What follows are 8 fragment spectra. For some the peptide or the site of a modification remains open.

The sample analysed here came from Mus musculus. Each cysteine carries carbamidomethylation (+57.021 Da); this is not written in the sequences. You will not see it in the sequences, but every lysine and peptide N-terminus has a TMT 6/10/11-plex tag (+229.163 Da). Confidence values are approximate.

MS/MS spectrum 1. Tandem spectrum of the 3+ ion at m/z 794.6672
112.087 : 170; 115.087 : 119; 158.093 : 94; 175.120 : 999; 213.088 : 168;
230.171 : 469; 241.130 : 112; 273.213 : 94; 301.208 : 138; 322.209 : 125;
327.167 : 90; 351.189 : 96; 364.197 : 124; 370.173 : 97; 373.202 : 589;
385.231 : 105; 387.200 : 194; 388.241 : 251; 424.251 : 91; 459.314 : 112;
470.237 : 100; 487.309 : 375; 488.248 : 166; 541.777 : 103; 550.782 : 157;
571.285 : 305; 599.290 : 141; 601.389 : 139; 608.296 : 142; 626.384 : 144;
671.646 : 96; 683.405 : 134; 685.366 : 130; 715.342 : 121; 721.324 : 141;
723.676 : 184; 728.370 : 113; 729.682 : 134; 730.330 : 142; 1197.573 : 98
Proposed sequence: ASVRGS[Phospho]SEDDEDTRT[Phospho]PDR
Probability: 0.45
Could also be: ASVRGS[Phospho]SEDDEDT[Phospho]RTPDR (0.30); ASVRGSS[Phospho]EDDEDTRT[Phospho]PDR (0.15); ASVRGSS[Phospho]EDDEDT[Phospho]RTPDR (0.10)
The peaks do not settle the modification site.
Source protein: LEM domain-containing protein 2 (Lemd2, Q6DVA0); Residues: 144-161; Precursor neutral mass: 2380.980 Da
Fragment annotation (first sequence):
112.087 : 170 <imm R-NH3>; 115.087 : 119 <none>; 158.093 : 94 <y1-NH3>; 175.120 : 999 <y1>; 213.088 : 168 <internal-PD>;
230.171 : 469 <intact tag>; 241.130 : 112 <none>; 273.213 : 94 <a1>; 301.208 : 138 <b1>; 322.209 : 125 <b4++>;
327.167 : 90 <none>; 351.189 : 96 <none>; 364.197 : 124 <y6-H3PO4++>; 370.173 : 97 <y3-NH3>; 373.202 : 589 <none>;
385.231 : 105 <b6-H3PO4++>; 387.200 : 194 <y3>; 388.241 : 251 <b2>; 424.251 : 91 <none>; 459.314 : 112 <a3>;
470.237 : 100 <y4-H3PO4>; 487.309 : 375 <b3>; 488.248 : 166 <none>; 541.777 : 103 <none>; 550.782 : 157 <b9-H3PO4++>;
571.285 : 305 <none>; 599.290 : 141 <none>; 601.389 : 139 <none>; 608.296 : 142 <b10-H3PO4++>; 626.384 : 144 <b4-NH3>;
671.646 : 96 <none>; 683.405 : 134 <b5-NH3>; 685.366 : 130 <none>; 715.342 : 121 <none>; 721.324 : 141 <none>;
723.676 : 184 <none>; 728.370 : 113 <none>; 729.682 : 134 <none>; 730.330 : 142 <b12-H3PO4++>; 1197.573 : 98 <none>

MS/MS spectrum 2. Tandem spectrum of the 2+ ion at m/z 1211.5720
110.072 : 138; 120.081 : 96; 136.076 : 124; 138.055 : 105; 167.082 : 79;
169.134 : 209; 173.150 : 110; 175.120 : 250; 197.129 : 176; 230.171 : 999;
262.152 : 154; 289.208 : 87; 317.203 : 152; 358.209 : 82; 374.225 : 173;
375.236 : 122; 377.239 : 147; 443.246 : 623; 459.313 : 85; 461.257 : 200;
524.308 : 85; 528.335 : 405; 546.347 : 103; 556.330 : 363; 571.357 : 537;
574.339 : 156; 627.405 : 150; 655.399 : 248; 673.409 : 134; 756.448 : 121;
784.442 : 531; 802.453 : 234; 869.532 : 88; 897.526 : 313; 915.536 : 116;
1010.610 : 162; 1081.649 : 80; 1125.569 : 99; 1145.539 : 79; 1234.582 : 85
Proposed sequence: SGS[Phospho]IVELLAGGGSSCS[Phospho]PVLSR
Probability: 0.60
Could also be: SGSIVELLAGGGSS[Phospho]CS[Phospho]PVLSR (0.10); SGSIVELLAGGGS[Phospho]SCS[Phospho]PVLSR (0.10); SGS[Phospho]IVELLAGGGSS[Phospho]CSPVLSR (0.10)
The peaks do not settle the modification site.
Source protein: Huntingtin (Htt, P42859); Residues: 396-416; Precursor neutral mass: 2421.129 Da
Fragment annotation (first sequence):
110.072 : 138 <none>; 120.081 : 96 <none>; 136.076 : 124 <none>; 138.055 : 105 <none>; 167.082 : 79 <none>;
169.134 : 209 <internal-PV-CO>; 173.150 : 110 <none>; 175.120 : 250 <y1>; 197.129 : 176 <internal-PV>; 230.171 : 999 <intact tag>;
262.152 : 154 <y2>; 289.208 : 87 <a1>; 317.203 : 152 <b1>; 358.209 : 82 <y3-NH3>; 374.225 : 173 <b2>;
375.236 : 122 <y3>; 377.239 : 147 <none>; 443.246 : 623 <b3-H3PO4>; 459.313 : 85 <none>; 461.257 : 200 <none>;
524.308 : 85 <none>; 528.335 : 405 <none>; 546.347 : 103 <none>; 556.330 : 363 <b4-H3PO4>; 571.357 : 537 <y5>;
574.339 : 156 <none>; 627.405 : 150 <none>; 655.399 : 248 <b5-H3PO4>; 673.409 : 134 <none>; 756.448 : 121 <none>;
784.442 : 531 <b6-H3PO4>; 802.453 : 234 <none>; 869.532 : 88 <none>; 897.526 : 313 <b7-H3PO4>; 915.536 : 116 <none>;
1010.610 : 162 <b8-H3PO4>; 1081.649 : 80 <b9-H3PO4>; 1125.569 : 99 <none>; 1145.539 : 79 <y12-H3PO4>; 1234.582 : 85 <none>

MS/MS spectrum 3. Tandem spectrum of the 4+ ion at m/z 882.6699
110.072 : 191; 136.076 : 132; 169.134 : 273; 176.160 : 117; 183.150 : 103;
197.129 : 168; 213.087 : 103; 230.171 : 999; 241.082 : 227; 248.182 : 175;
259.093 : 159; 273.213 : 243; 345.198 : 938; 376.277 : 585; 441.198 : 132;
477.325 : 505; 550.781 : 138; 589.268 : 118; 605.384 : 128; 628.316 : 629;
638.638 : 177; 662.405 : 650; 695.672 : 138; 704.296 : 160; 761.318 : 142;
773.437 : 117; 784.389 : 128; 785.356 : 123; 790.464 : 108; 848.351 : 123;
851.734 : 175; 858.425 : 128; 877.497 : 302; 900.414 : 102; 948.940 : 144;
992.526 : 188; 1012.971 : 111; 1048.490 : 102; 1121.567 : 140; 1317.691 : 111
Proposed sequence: no confident match
Precursor neutral mass: 3526.650 Da

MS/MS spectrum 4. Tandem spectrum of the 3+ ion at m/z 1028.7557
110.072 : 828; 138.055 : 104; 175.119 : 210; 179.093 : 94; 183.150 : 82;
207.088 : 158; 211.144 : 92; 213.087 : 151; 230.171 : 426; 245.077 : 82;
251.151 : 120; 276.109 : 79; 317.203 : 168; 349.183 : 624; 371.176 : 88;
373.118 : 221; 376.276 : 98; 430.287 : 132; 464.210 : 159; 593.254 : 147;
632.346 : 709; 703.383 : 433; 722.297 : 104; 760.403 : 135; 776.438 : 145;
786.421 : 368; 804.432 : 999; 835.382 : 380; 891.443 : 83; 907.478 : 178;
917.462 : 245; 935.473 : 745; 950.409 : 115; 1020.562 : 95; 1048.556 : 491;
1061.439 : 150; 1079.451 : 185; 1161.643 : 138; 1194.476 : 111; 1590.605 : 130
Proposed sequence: SLSDATMLIHS[Phospho]S[Phospho]EEDEDLEEDSSR
Probability: 0.99
Modified residues: phosphorylation on S11 and phosphorylation on S12; Elemental formula: C115[13C]4H193N30[15N]O58P2S; Precursor neutral mass: 3083.245 Da
Fragment annotation:
110.072 : 828 <imm H>; 138.055 : 104 <none>; 175.119 : 210 <y1>; 179.093 : 94 <none>; 183.150 : 82 <none>;
207.088 : 158 <none>; 211.144 : 92 <none>; 213.087 : 151 <none>; 230.171 : 426 <intact tag>; 245.077 : 82 <internal-ED>;
251.151 : 120 <internal-IH>; 276.109 : 79 <none>; 317.203 : 168 <b1>; 349.183 : 624 <y3>; 371.176 : 88 <none>;
373.118 : 221 <none>; 376.276 : 98 <none>; 430.287 : 132 <b2>; 464.210 : 159 <y4>; 593.254 : 147 <y5>;
632.346 : 709 <b4>; 703.383 : 433 <b5>; 722.297 : 104 <y6>; 760.403 : 135 <none>; 776.438 : 145 <a6>;
786.421 : 368 <b6-H2O>; 804.432 : 999 <b6>; 835.382 : 380 <y7>; 891.443 : 83 <none>; 907.478 : 178 <a7>;
917.462 : 245 <b7-H2O>; 935.473 : 745 <b7>; 950.409 : 115 <y8>; 1020.562 : 95 <a8>; 1048.556 : 491 <b8>;
1061.439 : 150 <y9-H2O>; 1079.451 : 185 <y9>; 1161.643 : 138 <b9>; 1194.476 : 111 <y10>; 1590.605 : 130 <none>

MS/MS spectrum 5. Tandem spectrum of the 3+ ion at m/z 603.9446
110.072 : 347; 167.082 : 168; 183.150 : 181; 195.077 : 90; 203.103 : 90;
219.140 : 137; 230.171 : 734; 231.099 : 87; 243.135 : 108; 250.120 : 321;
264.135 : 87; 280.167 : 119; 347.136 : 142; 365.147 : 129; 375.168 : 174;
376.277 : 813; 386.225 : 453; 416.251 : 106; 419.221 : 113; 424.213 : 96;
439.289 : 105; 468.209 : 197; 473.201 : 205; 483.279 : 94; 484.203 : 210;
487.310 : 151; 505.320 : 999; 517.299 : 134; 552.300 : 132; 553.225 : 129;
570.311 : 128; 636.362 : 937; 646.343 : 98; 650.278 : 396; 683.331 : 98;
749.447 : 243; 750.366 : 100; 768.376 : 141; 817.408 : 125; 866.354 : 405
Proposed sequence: SS[Phospho]PSES[Phospho]PLMEK
Probability: 0.75
Could also be: S[Phospho]SPSES[Phospho]PLMEK (0.15)
The peaks do not settle the modification site.
Source protein: Sodium-dependent phosphate transporter 1 (Slc20a1, Q61609); Residues: 268-278; Precursor neutral mass: 1808.812 Da
Fragment annotation (first sequence):
110.072 : 347 <none>; 167.082 : 168 <none>; 183.150 : 181 <none>; 195.077 : 90 <none>; 203.103 : 90 <none>;
219.140 : 137 <none>; 230.171 : 734 <intact tag>; 231.099 : 87 <none>; 243.135 : 108 <none>; 250.120 : 321 <none>;
264.135 : 87 <none>; 280.167 : 119 <none>; 347.136 : 142 <none>; 365.147 : 129 <none>; 375.168 : 174 <none>;
376.277 : 813 <y1>; 386.225 : 453 <b2-H3PO4>; 416.251 : 106 <none>; 419.221 : 113 <none>; 424.213 : 96 <none>;
439.289 : 105 <none>; 468.209 : 197 <none>; 473.201 : 205 <none>; 483.279 : 94 <b3-H3PO4>; 484.203 : 210 <b2>;
487.310 : 151 <y2-H2O>; 505.320 : 999 <y2>; 517.299 : 134 <none>; 552.300 : 132 <none>; 553.225 : 129 <none>;
570.311 : 128 <b4-H3PO4>; 636.362 : 937 <y3>; 646.343 : 98 <none>; 650.278 : 396 <b4-H2O>; 683.331 : 98 <none>;
749.447 : 243 <y4>; 750.366 : 100 <none>; 768.376 : 141 <none>; 817.408 : 125 <none>; 866.354 : 405 <b6-H3PO4>

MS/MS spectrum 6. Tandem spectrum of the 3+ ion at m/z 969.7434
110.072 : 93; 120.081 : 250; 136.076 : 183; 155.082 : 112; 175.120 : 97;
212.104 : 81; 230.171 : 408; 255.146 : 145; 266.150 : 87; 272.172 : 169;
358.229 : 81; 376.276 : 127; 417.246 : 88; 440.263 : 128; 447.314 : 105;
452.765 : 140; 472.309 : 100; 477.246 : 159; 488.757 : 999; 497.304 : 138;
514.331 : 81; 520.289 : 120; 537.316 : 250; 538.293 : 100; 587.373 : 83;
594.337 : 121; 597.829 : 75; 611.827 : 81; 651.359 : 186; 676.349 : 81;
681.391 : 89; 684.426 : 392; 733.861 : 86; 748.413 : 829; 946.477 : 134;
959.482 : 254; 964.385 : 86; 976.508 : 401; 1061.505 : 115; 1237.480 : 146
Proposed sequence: QRPSYDVFEDS[Phospho]DDS[Phospho]EPGGPPAPR
Probability: 0.99
Modified residues: phosphorylation on S11 and phosphorylation on S14; Elemental formula: C115[13C]4H178N31[15N]O49P2; Source protein: Histone-lysine N-methyltransferase 2B (Kmt2b, O08550); Residues: 1088-1110; Precursor neutral mass: 2906.208 Da
Fragment annotation:
110.072 : 93 <none>; 120.081 : 250 <imm F>; 136.076 : 183 <imm Y>; 155.082 : 112 <internal-PG>; 175.120 : 97 <y1>;
212.104 : 81 <internal-PGG>; 230.171 : 408 <intact tag>; 255.146 : 145 <y2-NH3>; 266.150 : 87 <internal-PPA>; 272.172 : 169 <y2>;
358.229 : 81 <b1>; 376.276 : 127 <none>; 417.246 : 88 <none>; 440.263 : 128 <y4>; 447.314 : 105 <none>;
452.765 : 140 <none>; 472.309 : 100 <none>; 477.246 : 159 <internal-PGGPPA>; 488.757 : 999 <b6++>; 497.304 : 138 <b2-NH3>;
514.331 : 81 <b2>; 520.289 : 120 <y5-NH3>; 537.316 : 250 <y5>; 538.293 : 100 <b7++>; 587.373 : 83 <none>;
594.337 : 121 <y6>; 597.829 : 75 <none>; 611.827 : 81 <b8++>; 651.359 : 186 <y7>; 676.349 : 81 <b9++>;
681.391 : 89 <b4-NH3>; 684.426 : 392 <none>; 733.861 : 86 <b10++>; 748.413 : 829 <y8>; 946.477 : 134 <y10-H3PO4>;
959.482 : 254 <b6-NH3>; 964.385 : 86 <none>; 976.508 : 401 <b6>; 1061.505 : 115 <y11-H3PO4>; 1237.480 : 146 <none>

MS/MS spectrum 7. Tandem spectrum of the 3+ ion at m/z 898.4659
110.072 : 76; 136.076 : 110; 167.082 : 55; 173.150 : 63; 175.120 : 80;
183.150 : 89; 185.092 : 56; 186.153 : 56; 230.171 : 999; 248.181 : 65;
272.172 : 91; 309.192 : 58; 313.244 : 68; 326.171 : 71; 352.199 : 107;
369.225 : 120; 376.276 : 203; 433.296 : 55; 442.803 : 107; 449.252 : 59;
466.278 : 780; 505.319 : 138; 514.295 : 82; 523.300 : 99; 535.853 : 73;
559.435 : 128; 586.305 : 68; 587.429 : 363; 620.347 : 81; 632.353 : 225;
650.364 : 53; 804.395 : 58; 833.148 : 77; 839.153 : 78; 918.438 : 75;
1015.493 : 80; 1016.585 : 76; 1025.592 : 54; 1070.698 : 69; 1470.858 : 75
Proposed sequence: unassigned
Precursor neutral mass: 2692.376 Da

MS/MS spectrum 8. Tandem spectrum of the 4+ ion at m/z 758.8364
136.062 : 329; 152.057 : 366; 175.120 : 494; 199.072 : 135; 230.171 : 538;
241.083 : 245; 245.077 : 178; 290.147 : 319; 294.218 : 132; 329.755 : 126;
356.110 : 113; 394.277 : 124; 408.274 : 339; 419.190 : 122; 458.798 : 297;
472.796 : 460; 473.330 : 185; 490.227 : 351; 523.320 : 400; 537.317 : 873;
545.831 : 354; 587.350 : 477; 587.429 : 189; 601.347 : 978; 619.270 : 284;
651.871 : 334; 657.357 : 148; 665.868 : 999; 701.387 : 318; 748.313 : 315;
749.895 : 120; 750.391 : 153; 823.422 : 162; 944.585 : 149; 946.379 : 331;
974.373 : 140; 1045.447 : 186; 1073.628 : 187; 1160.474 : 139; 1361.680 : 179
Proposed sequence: KVEEEQEADEEDVS[Phospho]EEEAEDR
Probability: 0.99
Modified residues: phosphorylation on S14; Elemental formula: C114[13C]8H193N28[15N]2O57P; Source protein: Thioredoxin-related transmembrane protein 1 (Tmx1, Q8VBT0); Residues: 232-252; Precursor neutral mass: 3031.316 Da
Fragment annotation:
136.062 : 329 <none>; 152.057 : 366 <none>; 175.120 : 494 <y1>; 199.072 : 135 <none>; 230.171 : 538 <intact tag>;
241.083 : 245 <none>; 245.077 : 178 <internal-DE>; 290.147 : 319 <y2>; 294.218 : 132 <b1++>; 329.755 : 126 <none>;
356.110 : 113 <none>; 394.277 : 124 <none>; 408.274 : 339 <b3++>; 419.190 : 122 <y3>; 458.798 : 297 <none>;
472.796 : 460 <b4++>; 473.330 : 185 <none>; 490.227 : 351 <y4>; 523.320 : 400 <none>; 537.317 : 873 <b5++>;
545.831 : 354 <none>; 587.350 : 477 <none>; 587.429 : 189 <b1>; 601.347 : 978 <b6++>; 619.270 : 284 <y5>;
651.871 : 334 <none>; 657.357 : 148 <b7-NH3++>; 665.868 : 999 <b7++>; 701.387 : 318 <b8++>; 748.313 : 315 <y6>;
749.895 : 120 <b9-H2O++>; 750.391 : 153 <b9-NH3++>; 823.422 : 162 <b10++>; 944.585 : 149 <b4>; 946.379 : 331 <y8-H3PO4>;
974.373 : 140 <none>; 1045.447 : 186 <y9-H3PO4>; 1073.628 : 187 <b5>; 1160.474 : 139 <y10-H3PO4>; 1361.680 : 179 <none>